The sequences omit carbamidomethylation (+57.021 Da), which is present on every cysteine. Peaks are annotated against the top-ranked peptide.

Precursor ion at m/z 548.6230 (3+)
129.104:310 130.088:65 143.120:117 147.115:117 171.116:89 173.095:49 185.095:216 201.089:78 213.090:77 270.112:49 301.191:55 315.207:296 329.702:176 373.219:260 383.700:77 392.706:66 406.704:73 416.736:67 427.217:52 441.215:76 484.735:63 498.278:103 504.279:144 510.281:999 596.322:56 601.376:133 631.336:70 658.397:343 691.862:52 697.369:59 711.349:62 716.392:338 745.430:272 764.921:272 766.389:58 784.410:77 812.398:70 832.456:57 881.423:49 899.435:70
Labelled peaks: 147.115 y1 | 315.207 y3 | 601.376 y6 | 301.191 y6++ | 658.397 y7 | 329.702 y7++ | 745.430 y8 | 373.219 y8++ | 832.456 y9 | 416.736 y9++ | 631.336 y13++ | 716.392 y15++ | 764.921 y16++ | 510.281 y16+++ | 213.090 b2 | 270.112 b3 | 596.322 b6 | 711.349 b7 | 812.398 b8 | 406.704 b8++ | 899.435 b9 | 129.104 y1-H2O | 130.088 y1-NH3 | 881.423 b9-H2O | 441.215 b9-H2O++ | 484.735 b10-H2O++ | 185.095 a2 | 784.410 a8 | 143.120 int GI-CO | 171.116 int GI
First choice: DPGIRGDTSSGGTKPAK
Estimated probability: 0.99
Mods: none
Elemental formula: C67H114N22O26
Error: +12.0 ppm
Cleavages seen: 12 of 16
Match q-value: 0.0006
Taxon: Carnobacterium divergens
Measured neutral mass: 1642.847 Da
Cleavage: one end was not made by the enzyme
Order not fixed by the main ion series: R5-G6, G12-K14, P15-A16

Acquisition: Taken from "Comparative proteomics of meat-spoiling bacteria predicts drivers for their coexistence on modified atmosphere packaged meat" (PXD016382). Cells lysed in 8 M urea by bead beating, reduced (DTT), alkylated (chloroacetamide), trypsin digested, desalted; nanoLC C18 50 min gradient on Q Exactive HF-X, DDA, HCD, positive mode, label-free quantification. Sample conditions: material: bacterial cells; medium: meat simulation medium; time: exponential growth phase. Proteins were subjected to digestion with trypsin. Fragmentation: HCD; instrument: Q Exactive HF-X.